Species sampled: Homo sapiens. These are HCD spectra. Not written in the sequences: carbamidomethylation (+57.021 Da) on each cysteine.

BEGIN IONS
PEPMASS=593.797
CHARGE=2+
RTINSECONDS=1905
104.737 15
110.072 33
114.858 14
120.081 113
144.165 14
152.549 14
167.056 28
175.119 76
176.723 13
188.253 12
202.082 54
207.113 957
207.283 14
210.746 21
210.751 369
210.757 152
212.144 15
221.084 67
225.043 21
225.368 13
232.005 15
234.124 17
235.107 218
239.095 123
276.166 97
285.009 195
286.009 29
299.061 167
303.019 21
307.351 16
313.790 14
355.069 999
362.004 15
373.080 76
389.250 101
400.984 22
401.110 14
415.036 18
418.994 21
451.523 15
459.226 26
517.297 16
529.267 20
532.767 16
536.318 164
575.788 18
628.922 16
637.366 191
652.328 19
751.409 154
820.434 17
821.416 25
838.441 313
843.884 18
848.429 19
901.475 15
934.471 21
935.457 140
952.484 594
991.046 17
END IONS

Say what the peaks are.
207.113 -> a2; 952.484 -> y8; 838.441 -> y7; 235.107 -> b2; 637.366 -> y5; 536.318 -> y4; 751.409 -> y6; 935.457 -> y8-NH3; 120.081 -> imm(F); 389.250 -> y3; 276.166 -> y2; 175.119 -> y1; 202.082 -> int(NS); 821.416 -> y7-NH3; 934.471 -> y8-H2O; 820.434 -> y7-H2O

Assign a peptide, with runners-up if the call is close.
1. SFNSNTFLTR [99%]

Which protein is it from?
Ran GTPase-activating protein 1 (RANGAP1, P46060), residues 506 to 515.

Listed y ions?
y1, y2, y3, y4, y5, y6, y7 and y8.